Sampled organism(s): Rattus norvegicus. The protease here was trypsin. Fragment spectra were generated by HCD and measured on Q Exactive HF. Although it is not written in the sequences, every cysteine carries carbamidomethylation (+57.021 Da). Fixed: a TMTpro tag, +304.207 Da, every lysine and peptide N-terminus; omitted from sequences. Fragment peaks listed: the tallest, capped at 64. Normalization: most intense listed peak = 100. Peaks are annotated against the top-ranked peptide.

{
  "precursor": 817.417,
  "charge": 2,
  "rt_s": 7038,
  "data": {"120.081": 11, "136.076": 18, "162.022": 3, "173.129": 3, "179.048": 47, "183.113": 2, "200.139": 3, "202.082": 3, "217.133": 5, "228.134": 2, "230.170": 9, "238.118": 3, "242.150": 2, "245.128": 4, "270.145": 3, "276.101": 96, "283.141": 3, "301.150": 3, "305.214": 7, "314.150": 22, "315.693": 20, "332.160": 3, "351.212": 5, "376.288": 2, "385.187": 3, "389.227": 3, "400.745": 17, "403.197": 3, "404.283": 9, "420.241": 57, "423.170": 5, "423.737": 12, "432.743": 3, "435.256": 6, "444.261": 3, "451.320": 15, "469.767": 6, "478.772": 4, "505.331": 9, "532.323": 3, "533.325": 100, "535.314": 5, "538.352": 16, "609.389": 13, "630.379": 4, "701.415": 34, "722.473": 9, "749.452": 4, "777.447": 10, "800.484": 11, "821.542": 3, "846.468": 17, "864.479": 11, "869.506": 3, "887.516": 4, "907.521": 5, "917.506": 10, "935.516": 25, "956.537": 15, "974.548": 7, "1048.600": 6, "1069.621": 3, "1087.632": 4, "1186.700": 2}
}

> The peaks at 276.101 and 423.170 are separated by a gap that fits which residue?
Spacing 147.069 -> phenylalanine (F), residue mass 147.068.

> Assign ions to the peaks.
179.048 is y1, 276.101 is y2, 423.170 is y3, 420.241 is b1, 533.325 is b2, 630.379 is b3, 777.447 is b4, 864.479 is b5, 935.516 is b6, 1048.600 is b7, 846.468 is b5-18, 917.506 is b6-18, 505.331 is a2, 749.452 is a4, 907.521 is a6, 217.133 is int(PF-28), 245.128 is int(PF), 314.150 is int(PFS-18), 332.160 is int(PFS), 403.197 is int(PFSA), 120.081 is imm F, 136.076 is imm Y, 305.214 is tag ion

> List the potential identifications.
DIPFSAIYFPC
Conf.: 0.99

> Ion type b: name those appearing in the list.
b1, b2, b3, b4, b5, b6 and b7.

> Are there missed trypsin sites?
Missed cleavages: none.

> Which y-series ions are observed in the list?
y1, y2 and y3.